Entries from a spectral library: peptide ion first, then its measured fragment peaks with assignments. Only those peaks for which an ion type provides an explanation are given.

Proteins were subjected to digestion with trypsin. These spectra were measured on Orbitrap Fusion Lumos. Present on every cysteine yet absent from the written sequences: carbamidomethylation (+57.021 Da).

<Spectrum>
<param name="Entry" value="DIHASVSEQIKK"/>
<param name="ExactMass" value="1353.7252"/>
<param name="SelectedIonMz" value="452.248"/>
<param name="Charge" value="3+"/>
<mz>129.102 130.086 147.112 201.122 209.103 251.150 275.207 345.140 348.165 366.177 388.293 437.214 506.236 516.348 524.246 563.812 605.305 623.308 645.393 692.336 732.424</mz>
<ab>100 20 27 43 15 11 22 9 9 30 8 22 15 11 37 10 18 10 11 13 25</ab>
<annotation>"y1-H2O+" "y1-NH3+" "y1+" "a2+" "int. HA" "int. IH" "y2+" "int. SEQ" "b3-H2O+" "b3+" "y3+" "b4+" "b5-H2O+" "y4+" "b5+" "y10++" "b6-H2O+" "b6+" "y5+" "b7-H2O+" "y6+"</annotation>
</Spectrum>
Chance of being right: 0.99

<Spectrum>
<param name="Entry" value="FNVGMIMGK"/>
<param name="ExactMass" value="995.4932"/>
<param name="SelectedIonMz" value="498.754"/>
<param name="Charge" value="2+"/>
<mz>120.080 129.102 130.086 147.112 186.123 204.134 234.123 245.092 262.118 302.153 335.175 448.259 579.301 636.322 735.390 832.406 849.435</mz>
<ab>100 33 14 21 8 22 7 16 45 11 33 13 7 38 23 7 11</ab>
<annotation>"Imm-F" "y1-H2O+" "y1-NH3+" "y1+" "y2-H2O+" "y2+" "a2+" "b2-NH3+" "b2+" "int. GMI" "y3+" "y4+" "y5+" "y6+" "y7+" "y8-NH3+" "y8+"</annotation>
</Spectrum>
Chance of being right: 0.99